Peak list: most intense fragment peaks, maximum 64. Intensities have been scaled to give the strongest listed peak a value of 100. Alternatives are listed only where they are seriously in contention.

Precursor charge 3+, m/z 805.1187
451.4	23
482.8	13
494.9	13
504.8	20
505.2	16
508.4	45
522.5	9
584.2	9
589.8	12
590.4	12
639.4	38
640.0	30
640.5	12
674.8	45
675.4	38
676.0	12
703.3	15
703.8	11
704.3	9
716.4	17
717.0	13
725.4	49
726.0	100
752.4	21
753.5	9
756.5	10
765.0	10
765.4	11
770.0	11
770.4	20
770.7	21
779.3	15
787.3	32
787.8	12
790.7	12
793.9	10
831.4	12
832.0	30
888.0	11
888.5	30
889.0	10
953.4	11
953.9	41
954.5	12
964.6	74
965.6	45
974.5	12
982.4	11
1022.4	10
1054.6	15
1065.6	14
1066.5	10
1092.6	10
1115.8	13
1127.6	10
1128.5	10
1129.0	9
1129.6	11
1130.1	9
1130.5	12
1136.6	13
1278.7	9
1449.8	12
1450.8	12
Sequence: [+304.2071]-GRLDFDAVVATPDLMGK[+304.2071] (firm)
Mods: a TMTpro tag on the N-terminus and a TMTpro tag on K17; Mass error: +0.4 ppm; Explained intensity: 44%; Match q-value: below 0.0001; From protein: Large ribosomal subunit protein uL1 (rplA, A0A291QDL4); Location: 106-122; Neutral mass: 2412.334 Da
Peak identities: 451.4: y(1), 482.8: y(6) 2+, 504.8: b(6) 2+, 508.4: y(2), 589.8: b(8) 2+, 639.4: y(3), 674.8: b(10) 2+, 716.4: b(11)-H2O 2+, 725.4: b(11) 2+, 752.4: y(4), 753.5: y(4) 13C, 765.0: b(12)-H2O 2+, 831.4: b(13) 2+, 888.0: b(14) 2+, 953.9: b(15) 2+, 964.6: y(6), 965.6: y(6) 13C, 1065.6: y(7), 1066.5: y(7) 13C, 1136.6: y(8), 1449.8: b(11), 1450.8: b(11) 13C

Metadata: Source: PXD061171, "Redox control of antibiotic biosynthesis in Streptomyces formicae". Sampled organism(s): Streptomyces formicae. The peptides come from proteins digested with trypsin. Fragmentation was carried out by CID, with Orbitrap Eclipse as the instrument. Fragment tolerance: 0.5 m/z.